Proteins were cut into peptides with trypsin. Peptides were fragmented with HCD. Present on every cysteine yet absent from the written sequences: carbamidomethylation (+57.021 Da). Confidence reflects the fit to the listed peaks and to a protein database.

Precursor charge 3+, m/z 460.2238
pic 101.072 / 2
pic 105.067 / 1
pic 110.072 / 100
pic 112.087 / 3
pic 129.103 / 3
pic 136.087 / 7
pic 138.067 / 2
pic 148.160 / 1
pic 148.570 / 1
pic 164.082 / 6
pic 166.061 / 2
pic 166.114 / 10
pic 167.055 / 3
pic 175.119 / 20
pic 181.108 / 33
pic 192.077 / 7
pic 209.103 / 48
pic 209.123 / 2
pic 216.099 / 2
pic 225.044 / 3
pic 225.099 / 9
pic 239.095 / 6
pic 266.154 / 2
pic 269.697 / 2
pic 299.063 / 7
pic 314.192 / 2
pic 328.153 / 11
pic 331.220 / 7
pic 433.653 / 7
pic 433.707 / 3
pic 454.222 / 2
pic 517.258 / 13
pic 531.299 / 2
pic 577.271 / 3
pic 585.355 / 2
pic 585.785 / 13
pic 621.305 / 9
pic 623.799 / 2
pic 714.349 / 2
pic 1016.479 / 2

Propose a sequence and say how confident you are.
1. HAHSQSAEAERR: secure, 99%

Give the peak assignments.
101.072  Q immonium
110.072  H immonium
112.087  R-NH3 immonium
166.114  y2++
175.119  y1
181.108  a2
209.103  b2
216.099  internal SQ
225.099  internal HS
266.154  y4++
314.192  y2-NH3
328.153  b3-H2O
331.220  y2
454.222  parent-H2O+++
517.258  y9++
531.299  y4
577.271  y10-NH3++
585.785  y10++
621.305  y11++
714.349  y6-NH3
1016.479  y9-NH3

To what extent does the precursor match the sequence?
The theoretical m/z is 460.2239, which gives an error of -0.1 ppm.

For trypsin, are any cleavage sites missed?
1; cleavage was missed after R11.